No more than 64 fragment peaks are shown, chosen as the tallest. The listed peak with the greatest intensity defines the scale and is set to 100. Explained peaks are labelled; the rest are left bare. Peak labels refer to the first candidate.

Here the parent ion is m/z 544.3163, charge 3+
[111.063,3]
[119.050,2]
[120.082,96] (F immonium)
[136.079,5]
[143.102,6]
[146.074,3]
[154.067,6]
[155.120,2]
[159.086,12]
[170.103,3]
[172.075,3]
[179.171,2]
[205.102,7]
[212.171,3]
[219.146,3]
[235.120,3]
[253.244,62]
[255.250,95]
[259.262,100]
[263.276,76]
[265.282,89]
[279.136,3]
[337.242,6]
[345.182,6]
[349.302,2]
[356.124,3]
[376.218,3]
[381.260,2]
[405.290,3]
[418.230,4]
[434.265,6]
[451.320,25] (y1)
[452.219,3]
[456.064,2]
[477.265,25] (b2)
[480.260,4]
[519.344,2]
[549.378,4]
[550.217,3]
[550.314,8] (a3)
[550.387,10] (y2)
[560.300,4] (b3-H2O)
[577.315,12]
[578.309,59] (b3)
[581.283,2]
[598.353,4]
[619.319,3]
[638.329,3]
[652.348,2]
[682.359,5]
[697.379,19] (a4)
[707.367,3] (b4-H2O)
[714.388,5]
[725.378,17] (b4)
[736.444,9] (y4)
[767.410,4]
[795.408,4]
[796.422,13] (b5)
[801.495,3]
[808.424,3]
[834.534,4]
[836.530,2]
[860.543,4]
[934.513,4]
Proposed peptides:
* [+304.2071]-GDTFAVGEVK[+304.2071], probability 99%
Molecular formula: C61[13C]14H121N13[15N]4O22; Theoretical neutral mass: 1629.9223 Da; Mass error: +2.9 ppm; Cleavages seen: 7 of 9; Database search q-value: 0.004; Residues the ladder does not order: G1-D2, G7-E8

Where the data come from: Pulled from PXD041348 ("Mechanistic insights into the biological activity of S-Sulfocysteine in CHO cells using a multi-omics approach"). The sample material stems from Cricetulus griseus. Conditions of this sample: run type: fraction series; strain: CHO-K1 GS; material: cells; extract: tryptic peptides, high pH reversed-phase fraction; fraction: fraction 2. The protease used was trypsin. MS instrument: timsTOF Pro.